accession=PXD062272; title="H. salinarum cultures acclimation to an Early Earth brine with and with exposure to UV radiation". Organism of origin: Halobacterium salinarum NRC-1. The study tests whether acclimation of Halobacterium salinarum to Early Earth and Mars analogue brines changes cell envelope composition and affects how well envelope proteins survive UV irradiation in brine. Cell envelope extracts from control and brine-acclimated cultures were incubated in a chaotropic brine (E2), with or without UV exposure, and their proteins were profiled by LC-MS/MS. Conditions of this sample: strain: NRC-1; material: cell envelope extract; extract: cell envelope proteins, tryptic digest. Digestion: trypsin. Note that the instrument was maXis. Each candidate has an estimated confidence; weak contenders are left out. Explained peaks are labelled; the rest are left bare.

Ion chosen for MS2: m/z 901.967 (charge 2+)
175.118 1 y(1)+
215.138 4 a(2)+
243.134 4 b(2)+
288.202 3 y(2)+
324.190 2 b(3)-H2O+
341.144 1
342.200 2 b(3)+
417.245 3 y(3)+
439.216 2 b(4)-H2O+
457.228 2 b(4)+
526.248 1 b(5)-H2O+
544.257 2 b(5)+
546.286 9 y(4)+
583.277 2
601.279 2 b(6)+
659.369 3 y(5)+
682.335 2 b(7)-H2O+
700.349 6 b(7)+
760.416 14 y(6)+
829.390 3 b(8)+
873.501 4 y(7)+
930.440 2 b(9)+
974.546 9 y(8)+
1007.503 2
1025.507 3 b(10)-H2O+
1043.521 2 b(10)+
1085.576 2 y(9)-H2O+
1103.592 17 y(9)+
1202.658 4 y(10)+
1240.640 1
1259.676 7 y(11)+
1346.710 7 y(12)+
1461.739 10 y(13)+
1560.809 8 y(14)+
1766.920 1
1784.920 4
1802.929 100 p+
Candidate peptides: {"EIVDSGVETITIEELR": "near certain"}
Mods: none
Cleavages seen: 14 of 15
Protein match: ABC-type transport system periplasmicsubstrate-binding protein (Probable substrate phosphate) (yqgG, Q9HML5)
Protein positions: 195-210
Species: Halobacterium salinarum
Residues the ladder does not order: E1-I2